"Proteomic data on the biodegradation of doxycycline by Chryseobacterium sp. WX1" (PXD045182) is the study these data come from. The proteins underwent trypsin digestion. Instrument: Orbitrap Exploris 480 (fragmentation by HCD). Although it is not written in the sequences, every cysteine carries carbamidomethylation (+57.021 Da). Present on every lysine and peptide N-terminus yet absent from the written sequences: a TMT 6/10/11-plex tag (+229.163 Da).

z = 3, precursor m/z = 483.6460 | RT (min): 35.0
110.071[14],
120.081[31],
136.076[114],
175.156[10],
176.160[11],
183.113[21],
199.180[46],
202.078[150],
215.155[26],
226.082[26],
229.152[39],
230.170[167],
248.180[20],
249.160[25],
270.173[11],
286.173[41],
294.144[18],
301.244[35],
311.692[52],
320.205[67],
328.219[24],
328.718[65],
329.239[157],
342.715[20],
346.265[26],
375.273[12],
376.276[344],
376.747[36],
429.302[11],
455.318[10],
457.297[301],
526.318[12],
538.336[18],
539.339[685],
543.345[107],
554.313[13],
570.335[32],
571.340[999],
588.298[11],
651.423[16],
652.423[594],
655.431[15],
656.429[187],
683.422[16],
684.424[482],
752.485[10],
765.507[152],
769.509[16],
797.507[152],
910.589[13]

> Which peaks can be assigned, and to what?
376.276 y1 +K; 539.339 y2 +Y; 270.173 y2^2+; 652.423 y3 +I; 765.507 y4 +I; 329.239 b1 +V; 457.297 b2 +Q; 571.340 b3 +N; 684.424 b4 +I; 797.507 b5 +I; 910.589 b6 +I; 554.313 b3-NH3; 301.244 a1; 429.302 a2; 543.345 a3; 656.429 a4; 769.509 a5; 136.076 Imm-Y; 230.170 cleaved tag

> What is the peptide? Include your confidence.
#1 VQNIIIYK, probability 99%

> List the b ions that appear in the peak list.
b1, b2, b3, b4, b5 and b6.